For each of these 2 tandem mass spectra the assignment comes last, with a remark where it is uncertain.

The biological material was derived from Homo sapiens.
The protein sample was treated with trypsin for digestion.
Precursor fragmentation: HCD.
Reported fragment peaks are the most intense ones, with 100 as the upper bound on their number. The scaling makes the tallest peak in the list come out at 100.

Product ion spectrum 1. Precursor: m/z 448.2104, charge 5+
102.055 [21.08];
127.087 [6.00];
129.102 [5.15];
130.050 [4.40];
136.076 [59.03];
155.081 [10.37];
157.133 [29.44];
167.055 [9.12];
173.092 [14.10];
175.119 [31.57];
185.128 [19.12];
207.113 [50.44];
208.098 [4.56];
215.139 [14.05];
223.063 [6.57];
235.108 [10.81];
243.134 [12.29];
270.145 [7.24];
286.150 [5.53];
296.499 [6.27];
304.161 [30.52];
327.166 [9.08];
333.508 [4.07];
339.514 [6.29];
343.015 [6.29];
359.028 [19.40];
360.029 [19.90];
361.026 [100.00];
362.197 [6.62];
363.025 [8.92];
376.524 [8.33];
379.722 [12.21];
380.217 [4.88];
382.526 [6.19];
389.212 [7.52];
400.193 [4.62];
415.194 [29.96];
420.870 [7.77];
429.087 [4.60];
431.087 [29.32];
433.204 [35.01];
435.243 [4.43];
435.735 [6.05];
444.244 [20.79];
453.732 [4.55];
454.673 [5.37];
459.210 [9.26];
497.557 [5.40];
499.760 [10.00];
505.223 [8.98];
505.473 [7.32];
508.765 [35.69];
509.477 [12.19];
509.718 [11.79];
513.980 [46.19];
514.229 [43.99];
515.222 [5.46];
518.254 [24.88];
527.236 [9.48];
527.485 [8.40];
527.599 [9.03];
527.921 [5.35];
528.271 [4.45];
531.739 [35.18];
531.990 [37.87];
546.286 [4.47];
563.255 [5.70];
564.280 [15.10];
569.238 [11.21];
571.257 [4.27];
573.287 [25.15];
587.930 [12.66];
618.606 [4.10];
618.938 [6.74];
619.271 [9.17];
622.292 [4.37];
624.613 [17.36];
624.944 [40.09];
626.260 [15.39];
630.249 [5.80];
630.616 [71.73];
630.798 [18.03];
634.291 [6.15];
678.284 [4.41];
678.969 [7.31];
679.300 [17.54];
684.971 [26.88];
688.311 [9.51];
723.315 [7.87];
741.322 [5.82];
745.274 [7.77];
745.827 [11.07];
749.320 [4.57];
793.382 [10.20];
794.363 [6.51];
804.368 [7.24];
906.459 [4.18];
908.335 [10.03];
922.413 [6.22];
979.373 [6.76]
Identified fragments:
175.12	y1 +R
379.72	y6++
444.24	y7++ +E
296.50	y7+++
508.77	y8++ +E
339.51	y8+++
573.29	y9++ +E
382.53	y9+++
630.80	y10++ +D
420.87	y10+++
688.31	y11++ +D
459.21	y11+++
745.83	y12++ +D
497.56	y12+++
587.93	y14+++ +RN(deam)
630.62	y15+++ +Q
684.97	y16+++ +Y
185.13	b2 +IA
435.24	y7-H2O++
435.74	y7-NH3++
499.76	y8-H2O++
564.28	y9-H2O++
622.29	y10-NH3++
157.13	a2
400.19	internal-QRN(deam)
515.22	internal-QRN(deam)D
563.26	internal-YQRN(deam)
102.06	Imm-E
136.08	Imm-Y
Sequences that fit: {"IAYQRN(deam)DDDEEEAARERR": "low, 60%", "IAYQ(deam)RNDDDEEEAARERR": "very low, 35%"}
The doubt is over which residue is modified.
Precursor neutral mass: 2236.016 Da

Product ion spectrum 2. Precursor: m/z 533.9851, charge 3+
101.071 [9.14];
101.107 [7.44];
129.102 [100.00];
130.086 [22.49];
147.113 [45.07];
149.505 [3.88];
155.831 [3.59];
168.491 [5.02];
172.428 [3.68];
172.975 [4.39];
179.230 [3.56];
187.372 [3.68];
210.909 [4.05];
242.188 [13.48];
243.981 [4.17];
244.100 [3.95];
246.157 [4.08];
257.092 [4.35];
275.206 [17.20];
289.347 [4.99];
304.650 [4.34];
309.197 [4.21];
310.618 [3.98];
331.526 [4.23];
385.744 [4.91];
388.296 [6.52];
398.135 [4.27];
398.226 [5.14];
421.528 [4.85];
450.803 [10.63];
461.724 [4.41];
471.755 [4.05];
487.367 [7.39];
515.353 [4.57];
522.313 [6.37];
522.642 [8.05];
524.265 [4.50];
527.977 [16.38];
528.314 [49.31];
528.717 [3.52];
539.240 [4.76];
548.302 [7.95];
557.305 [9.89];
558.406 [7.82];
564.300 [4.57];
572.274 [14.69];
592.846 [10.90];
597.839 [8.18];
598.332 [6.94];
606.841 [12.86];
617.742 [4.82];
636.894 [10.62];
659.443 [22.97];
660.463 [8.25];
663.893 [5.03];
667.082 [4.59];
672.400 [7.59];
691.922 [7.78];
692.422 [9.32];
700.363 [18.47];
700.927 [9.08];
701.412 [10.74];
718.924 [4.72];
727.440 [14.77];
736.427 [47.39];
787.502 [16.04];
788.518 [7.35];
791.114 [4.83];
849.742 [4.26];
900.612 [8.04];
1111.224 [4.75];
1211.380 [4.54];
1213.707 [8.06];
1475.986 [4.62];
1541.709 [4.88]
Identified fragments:
147.11	y1 +K
275.21	y2 +K
388.30	y3 +L
487.37	y4 +V
558.41	y5 +A
659.44	y6 +T
787.50	y7 +Q
900.61	y8 +L
450.80	y8++
636.89	y11++ +EDK
700.93	y12++ +Q
736.43	y13++ +A
572.27	b5
700.36	b6 +K
557.31	b10++
606.84	b11++ +V
727.44	b13++ +LK
129.10	y1-H2O
130.09	y1-NH3
385.74	y7-NH3++
691.92	y12-H2O++
398.23	b7-H2O++
548.30	b10-H2O++
597.84	b11-H2O++
598.33	b11-NH3++
718.92	b13-NH3++
101.11	a1
527.98	parent-H2O+++
528.31	parent-NH3+++
242.19	internal-KL
101.07	Imm-Q
692.42	y12-H2O++ isotope
Sequences that fit: {"KAQEDKLQTAVLKK": "very high, 99%"}
Modifications: none
Molecular formula: C70H126N20O22
Monoisotopic mass: 1598.9356 Da
Precursor error: -1.3 ppm
Backbone bonds with an ion: 12 of 13
Precursor neutral mass: 1598.933 Da